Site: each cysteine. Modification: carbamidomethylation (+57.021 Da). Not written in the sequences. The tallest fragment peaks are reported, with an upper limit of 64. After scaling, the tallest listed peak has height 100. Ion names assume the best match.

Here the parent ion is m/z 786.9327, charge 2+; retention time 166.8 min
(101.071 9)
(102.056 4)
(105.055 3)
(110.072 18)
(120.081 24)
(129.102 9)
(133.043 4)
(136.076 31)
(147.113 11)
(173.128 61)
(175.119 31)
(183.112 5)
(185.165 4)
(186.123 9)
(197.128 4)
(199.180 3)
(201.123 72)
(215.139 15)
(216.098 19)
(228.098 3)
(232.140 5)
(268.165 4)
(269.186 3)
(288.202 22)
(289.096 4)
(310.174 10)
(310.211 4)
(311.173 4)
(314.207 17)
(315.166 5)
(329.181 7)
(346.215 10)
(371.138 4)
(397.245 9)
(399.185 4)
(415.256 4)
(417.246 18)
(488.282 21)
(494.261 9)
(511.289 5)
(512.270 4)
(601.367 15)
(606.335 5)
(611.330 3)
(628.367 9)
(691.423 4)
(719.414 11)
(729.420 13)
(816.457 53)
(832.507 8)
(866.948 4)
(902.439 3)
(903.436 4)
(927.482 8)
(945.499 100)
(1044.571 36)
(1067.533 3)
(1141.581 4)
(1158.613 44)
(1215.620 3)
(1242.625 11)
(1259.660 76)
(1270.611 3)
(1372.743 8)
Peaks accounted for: 175.119 (y1 +R), 288.202 (y2 +I), 417.246 (y3 +E), 488.282 (y4 +A), 601.367 (y5 +L), 729.420 (y6 +Q), 816.457 (y7 +S), 945.499 (y8 +E), 1044.571 (y9 +V), 1158.613 (y10 +N), 1259.660 (y11 +T), 1372.743 (y12 +I), 201.123 (b2 +SL), 314.207 (b3 +I), 415.256 (b4 +T), 628.367 (b6 +NV), 927.482 (y8-18), 1141.581 (y10-17), 1242.625 (y11-17), 183.112 (b2-18), 397.245 (b4-18), 511.289 (b5-18), 512.270 (b5-17), 173.128 (a2), 197.128 (internal-IT-18), 215.139 (internal-IT), 216.098 (internal-TN), 311.173 (internal-ITN-18), 315.166 (internal-TNV), 329.181 (internal-ITN), 101.071 (imm. Q), 102.056 (imm. E)
Candidate: SLITNVESQLAEIR, probability 99%
Modified residues: none
Error: -0.7 ppm
Residues the ladder does not order: S1-L2

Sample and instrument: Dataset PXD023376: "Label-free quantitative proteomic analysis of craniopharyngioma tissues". Taxon: Homo sapiens. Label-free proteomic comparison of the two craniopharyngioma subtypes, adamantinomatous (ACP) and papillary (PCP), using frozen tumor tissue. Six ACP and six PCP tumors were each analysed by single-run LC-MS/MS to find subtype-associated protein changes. Experimental condition: material: tumor tissue; clinical group: adamantinomatous craniopharyngioma. Protease used: trypsin. Mass spectrometer: Q Exactive Plus. Fragmentation method: HCD.